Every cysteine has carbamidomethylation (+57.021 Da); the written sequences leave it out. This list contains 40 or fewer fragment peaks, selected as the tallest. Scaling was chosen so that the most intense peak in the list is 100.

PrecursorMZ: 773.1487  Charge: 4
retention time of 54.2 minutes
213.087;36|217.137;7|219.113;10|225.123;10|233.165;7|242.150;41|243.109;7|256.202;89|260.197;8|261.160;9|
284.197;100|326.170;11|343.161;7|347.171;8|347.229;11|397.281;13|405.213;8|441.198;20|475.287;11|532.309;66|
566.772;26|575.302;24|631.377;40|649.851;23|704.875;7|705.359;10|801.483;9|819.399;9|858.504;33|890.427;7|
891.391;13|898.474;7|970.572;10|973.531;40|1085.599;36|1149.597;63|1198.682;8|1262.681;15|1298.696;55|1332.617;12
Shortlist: {"IQYGGSVNAGNAAELFAQPDIDGGLVGGASLK": "90%"}
Mods: none; Theoretical neutral mass: 3088.5465 Da; Precursor mass error: +6.2 ppm; Intensity explained: 55%; Backbone bonds with an ion: 14 of 31; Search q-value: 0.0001; Protein: Triosephosphate isomerase (tpiA, C7GDN1); Location: 208-239; Taxon: Roseburia intestinalis; Precursor neutral mass: 3088.566 Da; Order not fixed by the main ion series: I1-Q2, G4-V7, A9-E14, L15-Q18, P19-I21, G24-L25, G28-A29, L31-K32
Marked peaks:
213.087;36 (internal PD)|217.137;7 (?)|219.113;10 (internal FA)|225.123;10 (b2-NH3+)|233.165;7 (internal LF-CO)|242.150;41 (b2+)|243.109;7 (internal NAG)|256.202;89 (?)|260.197;8 (y2+)|261.160;9 (internal LF)|
284.197;100 (?)|326.170;11 (internal PDI)|343.161;7 (internal IDGG)|347.171;8 (internal FAQ)|347.229;11 (y3+)|397.281;13 (?)|405.213;8 (b3+)|441.198;20 (internal PDID)|475.287;11 (y5+)|532.309;66 (y6+)|
566.772;26 (?)|575.302;24 (?)|631.377;40 (y7+)|649.851;23 (y14++)|704.875;7 (y15-H2O++)|705.359;10 (b7+)|801.483;9 (y9+)|819.399;9 (b8+)|858.504;33 (y10+)|890.427;7 (?)|
891.391;13 (?)|898.474;7 (?)|970.572;10 (?)|973.531;40 (y11+)|1085.599;36 (?)|1149.597;63 (?)|1198.682;8 (?)|1262.681;15 (?)|1298.696;55 (y14+)|1332.617;12 (b14+)

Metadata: Organism of origin: Roseburia intestinalis L1-82. The study asks how the gut Firmicute Roseburia intestinalis degrades dietary β-mannans. Cultures grown on YCFA with glucose or acetylated galactoglucomannan (AcGGM) as sole carbon source were compared by label-free proteomics of gel-fractionated proteins. Sample conditions: strain: L1-82; genome: PRJNA30005; medium: YCFA with 0.5% glucose; time: mid-exponential phase. enzyme=trypsin. These are HCD spectra acquired on Q Exactive.